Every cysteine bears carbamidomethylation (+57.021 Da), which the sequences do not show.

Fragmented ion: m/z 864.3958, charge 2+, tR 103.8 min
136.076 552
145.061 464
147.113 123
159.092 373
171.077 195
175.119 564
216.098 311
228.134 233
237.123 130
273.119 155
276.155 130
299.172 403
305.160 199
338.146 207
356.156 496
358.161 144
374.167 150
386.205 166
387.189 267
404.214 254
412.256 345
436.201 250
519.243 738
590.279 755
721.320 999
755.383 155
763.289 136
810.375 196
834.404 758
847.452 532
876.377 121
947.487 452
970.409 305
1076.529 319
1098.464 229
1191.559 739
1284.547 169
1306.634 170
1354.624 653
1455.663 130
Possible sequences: {"SGAGTYDELLMADQEK": 0.99}
Intensity explained: 66% | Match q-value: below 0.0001 | Observed mass: 1726.777 Da | Order not fixed by the main ion series: S1-G2
Fragment matches:
ion	m/z
Imm-Y	136.076
b2	145.061
y1	147.113
b3	216.098
b4	273.119
y2	276.155
b5-H2O	356.156
DEL internal	358.161
b5	374.167
y3-H2O	386.205
y3-NH3	387.189
y3	404.214
y4	519.243
y5	590.279
y6	721.320
b8-H2O	763.289
y7	834.404
b9-H2O	876.377
y8	947.487
y9	1076.529
y10	1191.559
y11	1354.624
y12	1455.663

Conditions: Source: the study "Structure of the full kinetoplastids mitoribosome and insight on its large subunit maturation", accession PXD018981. Species in the dataset: Leishmania tarentolae and Trypanosoma cruzi cruzi. Digestion was done with trypsin. Note that the data were acquired on Q Exactive with HCD fragmentation.